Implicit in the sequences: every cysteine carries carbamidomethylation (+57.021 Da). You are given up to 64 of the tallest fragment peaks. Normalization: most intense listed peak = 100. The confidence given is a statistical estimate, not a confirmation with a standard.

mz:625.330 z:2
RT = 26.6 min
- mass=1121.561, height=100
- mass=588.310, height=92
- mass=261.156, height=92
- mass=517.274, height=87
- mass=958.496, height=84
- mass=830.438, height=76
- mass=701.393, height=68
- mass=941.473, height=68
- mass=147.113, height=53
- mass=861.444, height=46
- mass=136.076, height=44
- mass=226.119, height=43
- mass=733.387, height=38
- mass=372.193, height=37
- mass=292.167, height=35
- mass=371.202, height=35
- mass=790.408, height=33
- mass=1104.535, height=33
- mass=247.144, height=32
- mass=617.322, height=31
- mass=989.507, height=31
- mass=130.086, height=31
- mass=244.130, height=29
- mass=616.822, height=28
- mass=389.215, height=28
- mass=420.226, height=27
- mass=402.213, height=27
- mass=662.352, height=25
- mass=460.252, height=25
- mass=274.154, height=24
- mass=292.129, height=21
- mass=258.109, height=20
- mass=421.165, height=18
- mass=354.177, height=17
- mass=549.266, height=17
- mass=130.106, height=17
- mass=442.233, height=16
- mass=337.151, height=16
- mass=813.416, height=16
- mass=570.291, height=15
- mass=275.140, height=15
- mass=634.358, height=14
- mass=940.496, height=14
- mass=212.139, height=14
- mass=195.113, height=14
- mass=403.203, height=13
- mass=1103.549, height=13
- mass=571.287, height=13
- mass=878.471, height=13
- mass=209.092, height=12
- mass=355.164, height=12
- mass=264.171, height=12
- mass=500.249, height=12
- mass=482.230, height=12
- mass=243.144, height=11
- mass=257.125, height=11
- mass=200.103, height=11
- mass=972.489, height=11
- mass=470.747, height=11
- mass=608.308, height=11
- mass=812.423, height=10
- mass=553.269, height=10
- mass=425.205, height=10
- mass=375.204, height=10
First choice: KYQELAGAQNK 99%
Mods: none | Monoisotopic mass: 1248.6463 Da | Intensity explained: 84% | Order taken from the database: none
Peak labels: 147.113: y1, 261.156: y2, 389.215: y3, 460.252: y4, 517.274: y5, 588.310: y6, 701.393: y7, 830.438: y8, 958.496: y9, 1121.561: y10, 292.167: b2, 420.226: b3, 549.266: b4, 662.352: b5, 733.387: b6, 790.408: b7, 861.444: b8, 989.507: b9, 1103.549: b10, 130.086: y1-NH3, 243.144: y2-H2O, 244.130: y2-NH3, 371.202: y3-H2O, 372.193: y3-NH3, 500.249: y5-NH3, 571.287: y6-NH3, 812.423: y8-H2O, 813.416: y8-NH3, 941.473: y9-NH3, 470.747: y9-H2O++, 1104.535: y10-NH3, 274.154: b2-H2O, 275.140: b2-NH3, 402.213: b3-H2O, 972.489: b9-NH3, 264.171: a2, 634.358: a5, 616.822: prec-NH3++, 200.103: int. AQ, 257.125: int. GAQ, 258.109: int. QE, 292.129: int. YQ, 442.233: int. QELA, 136.076: imm(Y), 617.322: prec-NH3++ M+1

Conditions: Sample from Bombyx mori. The digestion used trypsin. Fragmentation: HCD; instrument: Orbitrap Exploris 480.